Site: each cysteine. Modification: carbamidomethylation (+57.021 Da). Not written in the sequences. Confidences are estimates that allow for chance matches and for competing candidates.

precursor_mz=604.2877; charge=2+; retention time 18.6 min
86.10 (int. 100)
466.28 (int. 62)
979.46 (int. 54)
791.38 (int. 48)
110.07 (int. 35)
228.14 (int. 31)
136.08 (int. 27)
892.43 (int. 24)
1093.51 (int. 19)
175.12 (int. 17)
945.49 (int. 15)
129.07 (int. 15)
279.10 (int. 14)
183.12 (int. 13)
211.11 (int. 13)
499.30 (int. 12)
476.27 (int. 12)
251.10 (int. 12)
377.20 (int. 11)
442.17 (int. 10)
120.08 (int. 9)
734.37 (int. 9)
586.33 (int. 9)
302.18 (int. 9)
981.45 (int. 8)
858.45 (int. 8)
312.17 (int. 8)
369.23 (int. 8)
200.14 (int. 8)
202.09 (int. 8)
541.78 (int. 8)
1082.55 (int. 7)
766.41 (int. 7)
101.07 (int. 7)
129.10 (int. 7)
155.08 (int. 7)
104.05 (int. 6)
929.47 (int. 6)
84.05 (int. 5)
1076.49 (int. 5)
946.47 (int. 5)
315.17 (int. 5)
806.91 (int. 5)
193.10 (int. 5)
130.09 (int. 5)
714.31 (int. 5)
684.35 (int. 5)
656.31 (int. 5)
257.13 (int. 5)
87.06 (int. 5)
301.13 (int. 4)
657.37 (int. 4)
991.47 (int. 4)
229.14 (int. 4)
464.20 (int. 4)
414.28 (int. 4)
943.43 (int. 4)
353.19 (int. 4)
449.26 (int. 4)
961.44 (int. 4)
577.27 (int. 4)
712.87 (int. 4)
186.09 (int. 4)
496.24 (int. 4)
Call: DYYYHPPPR
Estimated confidence: very strong
Mods: none
Error: +12.4 ppm
Bond coverage: 6 of 8
Source protein: Heterogeneous nuclear ribonucleoprotein R (HNRNPR, O43390)
Position in protein: 433-441
Protein's organism: Homo sapiens
Cleavage: one end was not made by the enzyme
Order not fixed by the main ion series: D1-Y2
Interpreted peaks: 110.07: imm. H, 136.08: imm. Y, 175.12: y1, 251.10: a2, 279.10: b2, 302.18: y5++, 369.23: y3, 442.17: b3, 449.26: y4-NH3, 464.20: internal-YYH, 466.28: y4, 766.41: y6, 929.47: y7

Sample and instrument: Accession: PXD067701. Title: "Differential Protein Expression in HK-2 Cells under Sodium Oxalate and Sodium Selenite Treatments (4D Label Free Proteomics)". The sample was taken from Homo sapiens. The sample: strain: HK-2; material: cells. Proteins were cut into peptides with trypsin. MS instrument: Q Exactive | fragmentation: HCD.